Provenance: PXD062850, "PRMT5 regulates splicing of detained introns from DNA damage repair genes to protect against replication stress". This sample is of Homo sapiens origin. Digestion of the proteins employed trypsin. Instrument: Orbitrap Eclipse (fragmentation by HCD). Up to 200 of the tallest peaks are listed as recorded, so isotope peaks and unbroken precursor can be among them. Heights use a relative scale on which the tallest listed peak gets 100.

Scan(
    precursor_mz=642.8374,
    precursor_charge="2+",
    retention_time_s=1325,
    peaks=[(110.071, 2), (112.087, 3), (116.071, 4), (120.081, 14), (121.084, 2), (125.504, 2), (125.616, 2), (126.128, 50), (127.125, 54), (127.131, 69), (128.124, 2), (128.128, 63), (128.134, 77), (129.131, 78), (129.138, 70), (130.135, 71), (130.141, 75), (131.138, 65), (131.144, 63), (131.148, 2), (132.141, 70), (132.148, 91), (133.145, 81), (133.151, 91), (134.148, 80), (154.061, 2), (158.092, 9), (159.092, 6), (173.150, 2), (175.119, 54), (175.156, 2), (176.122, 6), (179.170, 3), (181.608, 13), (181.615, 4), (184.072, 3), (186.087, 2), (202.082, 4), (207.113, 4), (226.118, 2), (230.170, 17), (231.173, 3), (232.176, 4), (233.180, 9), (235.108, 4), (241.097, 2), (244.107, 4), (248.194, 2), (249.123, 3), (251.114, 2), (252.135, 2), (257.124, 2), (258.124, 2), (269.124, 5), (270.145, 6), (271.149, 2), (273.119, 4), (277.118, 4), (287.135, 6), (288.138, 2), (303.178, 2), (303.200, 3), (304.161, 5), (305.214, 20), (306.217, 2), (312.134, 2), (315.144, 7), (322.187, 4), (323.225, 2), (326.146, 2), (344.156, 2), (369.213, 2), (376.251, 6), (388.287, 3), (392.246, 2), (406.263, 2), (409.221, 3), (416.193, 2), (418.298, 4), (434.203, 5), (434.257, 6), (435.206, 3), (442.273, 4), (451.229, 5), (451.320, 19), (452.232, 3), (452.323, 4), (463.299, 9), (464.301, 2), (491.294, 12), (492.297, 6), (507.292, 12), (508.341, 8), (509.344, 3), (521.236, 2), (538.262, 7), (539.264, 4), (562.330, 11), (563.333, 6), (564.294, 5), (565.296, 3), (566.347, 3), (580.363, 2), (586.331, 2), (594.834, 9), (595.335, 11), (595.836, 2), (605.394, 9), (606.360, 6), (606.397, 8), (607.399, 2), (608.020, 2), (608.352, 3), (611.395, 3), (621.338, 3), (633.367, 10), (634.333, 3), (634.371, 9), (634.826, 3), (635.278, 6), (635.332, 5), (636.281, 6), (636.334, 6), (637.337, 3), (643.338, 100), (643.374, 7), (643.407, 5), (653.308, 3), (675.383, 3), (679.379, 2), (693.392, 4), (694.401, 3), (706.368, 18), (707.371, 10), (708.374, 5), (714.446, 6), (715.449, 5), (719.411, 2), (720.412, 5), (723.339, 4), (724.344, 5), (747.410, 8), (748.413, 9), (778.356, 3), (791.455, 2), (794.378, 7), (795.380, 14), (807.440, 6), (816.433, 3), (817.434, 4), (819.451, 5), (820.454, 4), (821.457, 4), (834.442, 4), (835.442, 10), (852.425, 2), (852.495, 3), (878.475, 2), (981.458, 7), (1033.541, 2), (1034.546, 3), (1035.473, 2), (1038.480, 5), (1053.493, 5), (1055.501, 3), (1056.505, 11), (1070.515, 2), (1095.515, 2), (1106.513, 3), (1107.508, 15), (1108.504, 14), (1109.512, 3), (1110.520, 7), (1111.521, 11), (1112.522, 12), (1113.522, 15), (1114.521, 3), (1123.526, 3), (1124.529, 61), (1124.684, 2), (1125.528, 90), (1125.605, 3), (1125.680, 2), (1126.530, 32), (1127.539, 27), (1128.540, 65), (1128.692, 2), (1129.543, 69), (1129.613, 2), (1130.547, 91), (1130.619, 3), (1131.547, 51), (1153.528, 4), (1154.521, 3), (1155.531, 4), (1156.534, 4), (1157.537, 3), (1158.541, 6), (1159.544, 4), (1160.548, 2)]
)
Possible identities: {"(tmtpro)-WAANSFER": "99%"}
Calculated mass: 1283.6583 Da | Mass error: +1.5 ppm | Intensity explained: 53% | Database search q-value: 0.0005 | Taxon: Homo sapiens | Residues the ladder does not order: none
What each peak is: 112.087 = R-NH3 immonium, 120.081 = F immonium, 121.084 = F immonium iso1, 126.128 = reporter ion, 127.125 = reporter ion, 127.131 = reporter ion, 128.124 = reporter ion, 128.128 = reporter ion, 128.134 = reporter ion, 129.131 = reporter ion, 129.138 = reporter ion, 130.135 = reporter ion, 130.141 = reporter ion, 131.138 = reporter ion, 131.144 = reporter ion, 131.148 = reporter ion, 132.141 = reporter ion, 132.148 = reporter ion, 133.145 = reporter ion, 133.151 = reporter ion, 134.148 = reporter ion, 158.092 = y(1)-NH3, 159.092 = W immonium, 175.119 = y(1), 176.122 = y(1) iso1, 287.135 = y(2)-NH3, 288.138 = y(2)-NH3 iso1, 304.161 = y(2), 305.214 = tag ion, 306.217 = tag ion iso1, 434.203 = y(3)-NH3, 435.206 = y(3)-NH3 iso1, 451.229 = y(3), 452.232 = y(3) iso1, 463.299 = a(1), 464.301 = a(1) iso1, 491.294 = b(1), 492.297 = b(1) iso1, 521.236 = y(4)-NH3, 538.262 = y(4), 539.264 = y(4) iso1, 562.330 = b(2), 563.333 = b(2) iso1, 633.367 = b(3), 635.278 = y(5)-NH3, 719.411 = a(4), 723.339 = y(6), 747.410 = b(4), 794.378 = y(7), 816.433 = b(5)-H2O, 834.442 = b(5)